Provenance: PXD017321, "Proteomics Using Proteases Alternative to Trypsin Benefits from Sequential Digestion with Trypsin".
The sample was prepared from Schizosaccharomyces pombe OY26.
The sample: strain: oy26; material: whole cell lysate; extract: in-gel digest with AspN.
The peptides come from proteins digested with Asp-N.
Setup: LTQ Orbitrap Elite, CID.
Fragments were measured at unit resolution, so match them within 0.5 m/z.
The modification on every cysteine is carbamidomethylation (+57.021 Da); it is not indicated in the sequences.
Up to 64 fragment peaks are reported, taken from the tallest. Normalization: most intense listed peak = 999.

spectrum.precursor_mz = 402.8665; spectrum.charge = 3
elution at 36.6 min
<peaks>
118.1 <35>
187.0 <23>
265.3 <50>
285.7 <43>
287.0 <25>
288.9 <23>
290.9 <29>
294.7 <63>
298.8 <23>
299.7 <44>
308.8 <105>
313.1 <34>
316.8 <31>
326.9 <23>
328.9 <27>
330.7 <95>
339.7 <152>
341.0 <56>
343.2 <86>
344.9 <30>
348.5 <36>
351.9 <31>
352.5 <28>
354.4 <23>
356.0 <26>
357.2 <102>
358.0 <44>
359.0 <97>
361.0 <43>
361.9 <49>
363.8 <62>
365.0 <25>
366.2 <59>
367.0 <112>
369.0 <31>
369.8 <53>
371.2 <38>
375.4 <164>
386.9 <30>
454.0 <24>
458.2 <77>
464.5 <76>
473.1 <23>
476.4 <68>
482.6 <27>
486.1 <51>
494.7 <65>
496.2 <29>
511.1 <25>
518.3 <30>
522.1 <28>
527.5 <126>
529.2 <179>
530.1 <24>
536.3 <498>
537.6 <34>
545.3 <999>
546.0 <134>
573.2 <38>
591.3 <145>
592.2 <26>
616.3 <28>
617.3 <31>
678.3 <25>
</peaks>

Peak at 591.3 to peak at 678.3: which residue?
Delta = 87.0; match: serine (S) (residue mass 87.0).

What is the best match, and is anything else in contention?
DKVDASDKETV (almost certain)

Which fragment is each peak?
118.1 = y1, 308.8 = b6++, 339.7 = y6++, 343.2 = b3, 357.2 = b7-H2O++, 375.4 = y7++, 458.2 = b4, 529.2 = b5, 530.1 = b5 iso1, 536.3 = b10-H2O++, 545.3 = b10++, 591.3 = y5, 592.2 = y5 iso1, 616.3 = b6, 678.3 = y6